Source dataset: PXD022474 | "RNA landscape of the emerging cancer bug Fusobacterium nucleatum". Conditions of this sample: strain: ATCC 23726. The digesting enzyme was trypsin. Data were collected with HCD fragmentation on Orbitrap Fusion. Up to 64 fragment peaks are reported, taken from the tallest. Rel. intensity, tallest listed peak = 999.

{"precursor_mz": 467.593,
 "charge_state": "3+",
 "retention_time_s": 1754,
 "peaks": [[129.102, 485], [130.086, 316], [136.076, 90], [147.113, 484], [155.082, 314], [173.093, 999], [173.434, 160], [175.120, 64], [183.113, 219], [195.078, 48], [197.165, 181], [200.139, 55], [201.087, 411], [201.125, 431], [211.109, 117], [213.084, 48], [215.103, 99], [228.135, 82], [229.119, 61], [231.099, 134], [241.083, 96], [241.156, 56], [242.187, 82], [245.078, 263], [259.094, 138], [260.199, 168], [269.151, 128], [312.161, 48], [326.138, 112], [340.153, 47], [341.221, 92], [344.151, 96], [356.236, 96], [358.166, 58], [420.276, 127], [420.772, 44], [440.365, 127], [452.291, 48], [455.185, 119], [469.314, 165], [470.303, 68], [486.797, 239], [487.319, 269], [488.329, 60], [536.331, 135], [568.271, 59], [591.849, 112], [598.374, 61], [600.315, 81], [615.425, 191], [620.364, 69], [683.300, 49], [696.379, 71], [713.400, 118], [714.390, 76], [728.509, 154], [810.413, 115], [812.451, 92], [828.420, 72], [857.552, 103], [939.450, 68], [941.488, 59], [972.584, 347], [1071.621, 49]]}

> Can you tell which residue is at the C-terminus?
The residue is lysine (K).

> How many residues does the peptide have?
Residues: 12.

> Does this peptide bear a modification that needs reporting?
Nope.

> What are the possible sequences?
AEEVDELKNLIK, 0.99

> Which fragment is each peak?
173.093 = a2, 129.102 = y1-H2O, 147.113 = y1, 201.125 = internal-EV-CO, 201.087 = b2, 972.584 = y8, 130.086 = y1-NH3, 487.319 = y4, 245.078 = internal-DE, 486.797 = y8++, 615.425 = y5, 260.199 = y2, 469.314 = y4-H2O, 728.509 = y6, 259.094 = internal-EE, 536.331 = y9++, 231.099 = internal-EE-CO, 420.276 = y7-H2O++, 211.109 = internal-EV-H2O, 591.849 = y10-H2O++, 857.552 = y7, 215.103 = internal-VD, 356.236 = y6-NH3++, 241.083 = internal-EE-H2O, 341.221 = internal-NLI, 242.187 = y2-H2O, 228.135 = internal-NL, 470.303 = y4-NH3, 229.119 = internal-EV, 358.166 = internal-EEV, 200.139 = internal-NL-CO, 1071.621 = y9, 340.153 = internal-EEV-H2O, 420.772 = y7-NH3++

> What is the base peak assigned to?
The peak at m/z 173.093 is assigned to a2, which represents the first 2 residues (AE), charge 1+, minus CO.

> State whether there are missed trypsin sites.
The sequence shows 1: after K8.

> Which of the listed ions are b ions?
b2.